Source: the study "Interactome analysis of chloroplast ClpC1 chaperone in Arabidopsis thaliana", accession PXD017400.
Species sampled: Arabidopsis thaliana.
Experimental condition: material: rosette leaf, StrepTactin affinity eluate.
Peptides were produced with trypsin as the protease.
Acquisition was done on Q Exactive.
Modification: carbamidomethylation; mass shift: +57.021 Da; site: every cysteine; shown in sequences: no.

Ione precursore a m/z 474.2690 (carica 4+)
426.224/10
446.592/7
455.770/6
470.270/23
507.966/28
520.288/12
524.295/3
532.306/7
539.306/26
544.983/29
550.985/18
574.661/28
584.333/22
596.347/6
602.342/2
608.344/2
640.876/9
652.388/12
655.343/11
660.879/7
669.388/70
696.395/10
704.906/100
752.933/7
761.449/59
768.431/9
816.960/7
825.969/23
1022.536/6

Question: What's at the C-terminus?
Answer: R, arginine.

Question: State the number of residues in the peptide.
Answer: The peptide is 17 residues long.

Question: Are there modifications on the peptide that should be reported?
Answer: No, none to report.

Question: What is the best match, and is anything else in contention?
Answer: {"ATAELAGLKELTVEHRR": "99%"}

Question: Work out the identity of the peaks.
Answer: 696.395 = y5, 455.770 = y7 2+, 520.288 = y8 2+, 584.333 = y9 2+, 640.876 = y10 2+, 669.388 = y11 2+, 446.592 = y11 3+, 704.906 = y12 2+, 470.270 = y12 3+, 761.449 = y13 2+, 507.966 = y13 3+, 825.969 = y14 2+, 550.985 = y14 3+, 574.661 = y15 3+, 608.344 = y16 3+, 1022.536 = y8-NH3, 660.879 = y11-NH3 2+, 752.933 = y13-NH3 2+, 816.960 = y14-H2O 2+